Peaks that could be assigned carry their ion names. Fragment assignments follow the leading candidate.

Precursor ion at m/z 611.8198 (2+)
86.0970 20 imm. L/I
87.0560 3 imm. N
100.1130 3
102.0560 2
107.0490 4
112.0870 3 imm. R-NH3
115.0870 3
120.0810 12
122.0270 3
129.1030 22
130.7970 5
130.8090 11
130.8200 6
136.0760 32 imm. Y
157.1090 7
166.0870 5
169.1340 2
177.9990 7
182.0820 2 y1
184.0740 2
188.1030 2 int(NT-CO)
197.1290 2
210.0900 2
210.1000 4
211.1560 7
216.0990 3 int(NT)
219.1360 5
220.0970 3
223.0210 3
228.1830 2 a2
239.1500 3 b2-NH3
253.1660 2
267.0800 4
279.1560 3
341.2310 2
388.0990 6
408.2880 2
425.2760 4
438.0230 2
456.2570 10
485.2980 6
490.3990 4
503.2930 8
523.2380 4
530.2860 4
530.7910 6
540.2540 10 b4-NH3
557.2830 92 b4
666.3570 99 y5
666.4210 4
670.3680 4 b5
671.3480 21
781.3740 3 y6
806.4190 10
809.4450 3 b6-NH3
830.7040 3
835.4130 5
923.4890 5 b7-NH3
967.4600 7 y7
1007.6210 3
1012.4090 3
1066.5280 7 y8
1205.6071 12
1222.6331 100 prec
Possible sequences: {"RVWDIRNTY": "almost certain"}
Elemental formula: C55H83N17O15
Calculated monoisotopic mass: 1221.6255 Da
Error: -0.3 ppm
From protein: TAF5-like RNA polymerase II p300/CBP-associated factor-associated factor 65 kDa subunit 5L (TAF5L, O75529)
Residues: 535-543
Taxon: Homo sapiens
Precursor neutral mass: 1221.625 Da
Order taken from the database: R6-T8

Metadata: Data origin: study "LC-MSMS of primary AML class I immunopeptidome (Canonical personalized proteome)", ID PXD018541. Species sampled: Homo sapiens. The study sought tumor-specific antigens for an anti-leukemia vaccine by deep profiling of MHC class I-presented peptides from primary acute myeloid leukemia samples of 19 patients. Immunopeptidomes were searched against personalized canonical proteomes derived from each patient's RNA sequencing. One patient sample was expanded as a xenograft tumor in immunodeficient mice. Conditions of this sample: material: leukemic blasts; clinical group: acute myeloid leukemia; extract: MHC class I peptides. Which protease was used? None; the peptides were measured undigested. The mass spectrometer used for acquisition was Q Exactive HF.